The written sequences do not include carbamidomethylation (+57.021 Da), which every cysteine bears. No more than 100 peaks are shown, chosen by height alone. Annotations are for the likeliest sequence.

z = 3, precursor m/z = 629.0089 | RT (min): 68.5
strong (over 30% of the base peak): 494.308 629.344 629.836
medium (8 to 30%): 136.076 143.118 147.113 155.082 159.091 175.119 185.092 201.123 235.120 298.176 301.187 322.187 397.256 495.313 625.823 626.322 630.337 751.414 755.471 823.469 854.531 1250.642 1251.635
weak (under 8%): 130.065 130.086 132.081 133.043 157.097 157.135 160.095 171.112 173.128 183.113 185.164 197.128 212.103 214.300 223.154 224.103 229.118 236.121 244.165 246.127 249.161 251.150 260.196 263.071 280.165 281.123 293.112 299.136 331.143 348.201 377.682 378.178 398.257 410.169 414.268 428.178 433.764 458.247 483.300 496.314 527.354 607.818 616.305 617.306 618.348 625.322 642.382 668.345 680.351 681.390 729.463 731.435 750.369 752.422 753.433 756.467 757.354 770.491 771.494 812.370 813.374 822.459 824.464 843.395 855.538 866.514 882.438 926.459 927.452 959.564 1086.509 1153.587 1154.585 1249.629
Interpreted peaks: 147.113 [y(1)] | 244.165 [y(2)] | 301.187 [y(3)] | 414.268 [y(4)] | 527.354 [y(5)] | 642.382 [y(6)] | 755.471 [y(7)] | 854.531 [y(8)] | 171.112 [b(2)] | 130.086 [y(1)-NH3] | 143.118 [a(2)] | 855.538 [y(8) isotope]
Rank 1: AVKNEVDM[Oxidation]QVLDLLGPK
How sure: 99%
Molecular formula: C82H141N21O27S
Calculated monoisotopic mass: 1884.0026 Da
Intensity explained: 12%
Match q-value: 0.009
Stretches of unproven order: A1-V2, K3-Q9

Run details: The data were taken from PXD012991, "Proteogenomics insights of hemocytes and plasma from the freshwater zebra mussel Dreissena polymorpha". Material from Dreissena polymorpha was analysed. Protein digestion was performed with trypsin. For these measurements the instrument was Q Exactive.